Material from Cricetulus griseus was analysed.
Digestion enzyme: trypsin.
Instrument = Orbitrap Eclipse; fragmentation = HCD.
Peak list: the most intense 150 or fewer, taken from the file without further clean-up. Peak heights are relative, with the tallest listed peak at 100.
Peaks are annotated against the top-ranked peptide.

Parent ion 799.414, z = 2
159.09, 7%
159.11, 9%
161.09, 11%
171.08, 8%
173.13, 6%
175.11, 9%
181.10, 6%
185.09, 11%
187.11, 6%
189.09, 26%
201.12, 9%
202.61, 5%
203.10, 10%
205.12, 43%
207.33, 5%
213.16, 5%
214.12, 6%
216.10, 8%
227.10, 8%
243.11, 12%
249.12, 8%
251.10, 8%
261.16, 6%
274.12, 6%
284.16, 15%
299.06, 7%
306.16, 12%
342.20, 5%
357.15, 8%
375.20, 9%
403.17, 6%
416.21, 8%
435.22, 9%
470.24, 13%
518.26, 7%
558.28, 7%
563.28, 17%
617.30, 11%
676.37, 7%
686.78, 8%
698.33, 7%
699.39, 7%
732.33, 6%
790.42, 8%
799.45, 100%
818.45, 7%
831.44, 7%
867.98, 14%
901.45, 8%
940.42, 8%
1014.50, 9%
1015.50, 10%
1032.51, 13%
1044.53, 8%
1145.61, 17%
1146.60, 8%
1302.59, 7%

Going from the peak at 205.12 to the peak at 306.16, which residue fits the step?
The match is threonine (T): gap 101.04, residue mass 101.05.

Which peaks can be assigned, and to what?
161.09 int. TS-28, 171.08 int. TS-18, 173.13 int. TV-28, 175.11 a2, 185.09 b2-18, 187.11 y2-18, 189.09 int. TS, 201.12 int. TV, 203.10 b2, 205.12 y2, 214.12 int. VN, 243.11 int. NQ, 249.12 int. FT, 261.16 int. FI, 284.16 b3-18, 306.16 y3, 357.15 int. NQN, 375.20 int. NFI, 416.21 b4, 435.22 y4-18, 470.24 int. INQN, 563.28 b5, 676.37 b6, 790.42 b7, 901.45 b8-17, 1014.50 b9-18, 1015.50 b9-17, 1032.51 b9, 1145.61 b10

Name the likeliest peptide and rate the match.
TTVNFINQNLFTSV [99%]

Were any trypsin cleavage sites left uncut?
None present.

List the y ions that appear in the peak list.
y2 and y3.